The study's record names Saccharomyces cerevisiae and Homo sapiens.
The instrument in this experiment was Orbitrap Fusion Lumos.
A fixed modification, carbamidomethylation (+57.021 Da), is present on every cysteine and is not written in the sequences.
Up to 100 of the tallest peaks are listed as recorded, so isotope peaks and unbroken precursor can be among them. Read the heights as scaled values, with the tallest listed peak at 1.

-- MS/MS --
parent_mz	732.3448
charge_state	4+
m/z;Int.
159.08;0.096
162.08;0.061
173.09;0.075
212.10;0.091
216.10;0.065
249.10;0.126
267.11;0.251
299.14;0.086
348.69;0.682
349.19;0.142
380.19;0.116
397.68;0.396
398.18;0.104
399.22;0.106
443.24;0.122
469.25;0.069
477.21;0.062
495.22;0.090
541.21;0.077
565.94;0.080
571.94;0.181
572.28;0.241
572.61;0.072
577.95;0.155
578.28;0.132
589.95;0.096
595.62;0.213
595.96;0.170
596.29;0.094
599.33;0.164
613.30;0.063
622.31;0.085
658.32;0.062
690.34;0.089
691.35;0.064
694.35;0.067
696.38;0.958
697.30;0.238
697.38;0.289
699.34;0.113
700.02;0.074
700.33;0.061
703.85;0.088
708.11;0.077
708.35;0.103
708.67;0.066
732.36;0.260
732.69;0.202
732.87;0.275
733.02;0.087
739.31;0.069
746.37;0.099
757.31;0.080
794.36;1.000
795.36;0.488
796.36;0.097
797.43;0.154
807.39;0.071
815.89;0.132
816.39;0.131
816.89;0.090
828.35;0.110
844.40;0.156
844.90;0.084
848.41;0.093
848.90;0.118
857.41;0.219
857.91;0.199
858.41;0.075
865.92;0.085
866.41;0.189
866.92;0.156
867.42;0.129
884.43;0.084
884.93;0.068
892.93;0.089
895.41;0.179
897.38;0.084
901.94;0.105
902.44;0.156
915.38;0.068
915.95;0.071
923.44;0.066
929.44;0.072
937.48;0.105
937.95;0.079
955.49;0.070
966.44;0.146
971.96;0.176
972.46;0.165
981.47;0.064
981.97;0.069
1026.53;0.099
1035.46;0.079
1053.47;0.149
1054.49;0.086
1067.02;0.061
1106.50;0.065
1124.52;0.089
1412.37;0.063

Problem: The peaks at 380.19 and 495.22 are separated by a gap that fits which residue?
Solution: A difference of 115.03 is observed; it matches aspartate (D), residue mass 115.03.

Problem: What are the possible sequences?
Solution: EHLDFDASKLSATSQTAASATPGVAQS[Phospho]R (0.99)

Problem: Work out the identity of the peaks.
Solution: int(AS) 159.08, int(AT) 173.09, int(SQ) 216.10, b2-H2O 249.10, b2 267.11, y7-H3PO4²⁺ 348.69, y7-H3PO4²⁺ 13C 349.19, b3 380.19, y7²⁺ 397.68, y7²⁺ 13C 398.18, y8-H3PO4²⁺ 399.22, y4-H3PO4 443.24, b4-H2O 477.21, b4 495.22, y4 541.21, b16³⁺ 577.95, b16³⁺ 13C 578.28, y6-H3PO4 599.33, b11-H2O²⁺ 613.30, b11²⁺ 622.31, y7-H3PO4 696.38, y6 697.30, y7-H3PO4 13C 697.38, b13-H2O²⁺ 699.34, b13²⁺ 708.35, b6-H2O 739.31, b6 757.31, y7 794.36, y7 13C 795.36, y7 13C2 796.36, y8-H3PO4 797.43, b15²⁺ 815.89, b15²⁺ 13C 816.39, b15²⁺ 13C2 816.89, b7 828.35, b16-H2O²⁺ 857.41, b16-H2O²⁺ 13C 857.91, b16-H2O²⁺ 13C2 858.41, b16²⁺ 866.41, b16²⁺ 13C 866.92, b16²⁺ 13C2 867.42, b17-H2O²⁺ 892.93, y8 895.41, b8-H2O 897.38, b17²⁺ 901.94, b17²⁺ 13C 902.44, b8 915.38, y10-H3PO4 955.49, y9 966.44, b19-H2O²⁺ 971.96, b19-H2O²⁺ 13C 972.46, y11-H3PO4 1026.53, y10-H2O 1035.46, y10 1053.47, y10 13C 1054.49, b21²⁺ 1067.02, y11-H2O 1106.50, y11 1124.52

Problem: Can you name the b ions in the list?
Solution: b2, b3, b4, b6, b7, b8, b11, b13, b15, b16, b17 and b21.

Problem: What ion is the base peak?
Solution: The peak at m/z 794.36 comes from y7, that is, the last 7 residues (PGVAQSR), charge 1+.